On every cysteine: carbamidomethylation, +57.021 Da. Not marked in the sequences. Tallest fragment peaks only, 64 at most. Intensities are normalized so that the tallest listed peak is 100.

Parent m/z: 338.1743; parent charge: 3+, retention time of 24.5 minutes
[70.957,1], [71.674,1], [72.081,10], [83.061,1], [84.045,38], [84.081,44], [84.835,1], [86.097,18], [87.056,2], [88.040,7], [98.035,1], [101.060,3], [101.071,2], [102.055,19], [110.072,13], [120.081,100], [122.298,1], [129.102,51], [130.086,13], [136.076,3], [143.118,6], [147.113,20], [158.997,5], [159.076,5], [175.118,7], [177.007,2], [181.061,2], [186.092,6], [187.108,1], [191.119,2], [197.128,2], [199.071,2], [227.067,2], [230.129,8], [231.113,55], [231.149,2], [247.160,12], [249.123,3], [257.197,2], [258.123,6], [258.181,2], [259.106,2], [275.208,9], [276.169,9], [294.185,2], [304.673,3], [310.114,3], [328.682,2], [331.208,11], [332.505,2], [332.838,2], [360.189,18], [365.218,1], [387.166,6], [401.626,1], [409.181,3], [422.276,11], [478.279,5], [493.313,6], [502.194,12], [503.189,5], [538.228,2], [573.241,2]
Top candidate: QFEDAFKK - secure, 99%
Mods: none
Formula: C47H69N11O14
Monoisotopic mass: 1011.5025 Da
Error: -1.5 ppm
Bonds covered: 5 of 7
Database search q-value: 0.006
Species: Helicobacter pylori
Precursor neutral mass: 1011.501 Da
Ion assignments: 84.045 is Imm-E-H2O, 84.081 is Imm-K-NH3, 88.040 is Imm-D, 101.071 is a1, 102.055 is Imm-E, 120.081 is Imm-F, 129.102 is y1-H2O, 130.086 is y1-NH3, 147.113 is y1, 247.160 is y4++, 257.197 is y2-H2O, 258.123 is b2-H2O, 258.181 is y2-NH3, 259.106 is b2-NH3, 275.208 is y2, 304.673 is y5++, 360.189 is y6-H2O++, 387.166 is b3-H2O, 422.276 is y3, 493.313 is y4, 502.194 is b4-H2O

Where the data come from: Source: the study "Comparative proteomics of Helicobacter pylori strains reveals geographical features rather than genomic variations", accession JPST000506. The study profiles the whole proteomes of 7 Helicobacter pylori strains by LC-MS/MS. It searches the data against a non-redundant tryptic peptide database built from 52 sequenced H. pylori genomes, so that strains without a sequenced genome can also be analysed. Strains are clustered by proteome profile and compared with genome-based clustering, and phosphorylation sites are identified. Bacterial cell lysates digested with trypsin, with phosphopeptide analysis; LC-MS/MS on Q Exactive and TripleTOF 5600 instruments. Experimental condition: organism: Helicobacter pylori. Digestion: trypsin.